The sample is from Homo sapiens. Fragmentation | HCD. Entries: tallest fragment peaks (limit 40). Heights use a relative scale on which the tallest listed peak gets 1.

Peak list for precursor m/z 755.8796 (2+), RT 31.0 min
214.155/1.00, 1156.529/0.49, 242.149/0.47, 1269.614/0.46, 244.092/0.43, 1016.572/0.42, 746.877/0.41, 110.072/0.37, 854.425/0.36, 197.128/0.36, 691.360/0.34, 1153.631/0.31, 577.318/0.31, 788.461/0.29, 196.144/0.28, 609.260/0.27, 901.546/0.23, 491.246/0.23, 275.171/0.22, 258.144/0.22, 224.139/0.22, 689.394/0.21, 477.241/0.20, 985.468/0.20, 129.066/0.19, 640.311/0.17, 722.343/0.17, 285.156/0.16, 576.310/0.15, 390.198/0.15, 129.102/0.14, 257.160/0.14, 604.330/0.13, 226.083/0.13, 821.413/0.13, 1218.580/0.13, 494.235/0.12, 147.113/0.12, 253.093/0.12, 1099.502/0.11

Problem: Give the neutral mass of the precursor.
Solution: 1509.745 Da, calculated as (m/z − 1.00728) × 2.

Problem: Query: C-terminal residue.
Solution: Lysine [K].

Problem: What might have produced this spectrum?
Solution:
1) QIIGNMYSLTDQK, confident

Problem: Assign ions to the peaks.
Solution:
214.155	a2
1156.529	y10
242.149	b2
1269.614	y11
244.092	internal DQ
746.877	precursor-H2O^2+
854.425	y7
691.360	y6
491.246	y4
275.171	y2
258.144	y2-NH3
224.139	b2-H2O
985.468	y8
640.311	b6-NH3
285.156	internal IGN
390.198	y3
129.102	y1-H2O
257.160	y2-H2O
604.330	y5
1218.580	b11-H2O
147.113	y1
1099.502	y9

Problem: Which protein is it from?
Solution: Stalled ribosome sensor GCN1 (GCN1, Q92616), residues 1637 to 1649.

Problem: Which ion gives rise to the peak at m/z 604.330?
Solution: At m/z 604.330: y5, corresponding to the last 5 residues (LTDQK), charge 1+.